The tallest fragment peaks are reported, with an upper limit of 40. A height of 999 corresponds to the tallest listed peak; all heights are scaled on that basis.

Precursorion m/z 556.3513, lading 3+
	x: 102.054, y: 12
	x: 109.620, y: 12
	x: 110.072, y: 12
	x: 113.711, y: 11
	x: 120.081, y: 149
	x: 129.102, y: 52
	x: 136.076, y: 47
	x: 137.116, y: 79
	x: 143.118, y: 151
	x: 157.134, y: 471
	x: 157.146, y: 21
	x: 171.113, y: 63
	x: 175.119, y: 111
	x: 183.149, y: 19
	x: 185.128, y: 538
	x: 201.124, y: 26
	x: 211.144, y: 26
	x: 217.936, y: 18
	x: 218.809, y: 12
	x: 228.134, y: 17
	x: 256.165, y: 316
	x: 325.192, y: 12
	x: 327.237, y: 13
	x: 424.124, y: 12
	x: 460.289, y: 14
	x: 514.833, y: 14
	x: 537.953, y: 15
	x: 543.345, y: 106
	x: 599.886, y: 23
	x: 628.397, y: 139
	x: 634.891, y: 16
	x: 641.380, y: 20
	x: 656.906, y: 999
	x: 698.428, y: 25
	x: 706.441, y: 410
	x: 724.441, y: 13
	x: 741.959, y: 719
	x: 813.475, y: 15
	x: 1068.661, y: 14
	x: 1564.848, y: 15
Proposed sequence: ALAVGGLGSIIRVLTAR
ID confidence: almost certain
Could also be: none in contention
Modifications: none; Monoisotopic mass: 1666.0254 Da; Mass error: +4.0 ppm; Share of listed intensity explained: 87%; Bonds covered: 9 of 16; Protein match: Actin-related protein 2/3 complex subunit 5-like protein (ARPC5L, Q9BPX5); Organism: Homo sapiens; Observed mass: 1666.032 Da
Assigned peaks: 175.119 [y1]; 460.289 [y4]; 514.833 [y9^2+]; 543.345 [y10^2+]; 599.886 [y11^2+]; 628.397 [y12^2+]; 656.906 [y13^2+]; 706.441 [y14^2+]; 741.959 [y15^2+]; 185.128 [b2]; 256.165 [b3]; 698.428 [y6-17]; 1068.661 [y10-17]; 157.134 [a2]; 143.118 [internal-AV-28]; 171.113 [internal-AV]; 201.124 [internal-SI]; 228.134 [internal-AVG]

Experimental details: Material from Homo sapiens was analysed. Sample conditions: strain: MCF-7; material: cell lysate; method: SILAC, Q Exactive; silac pair: MCF-7 vs MCF-7 control. Protein digestion was performed with trypsin. Fragmented using HCD.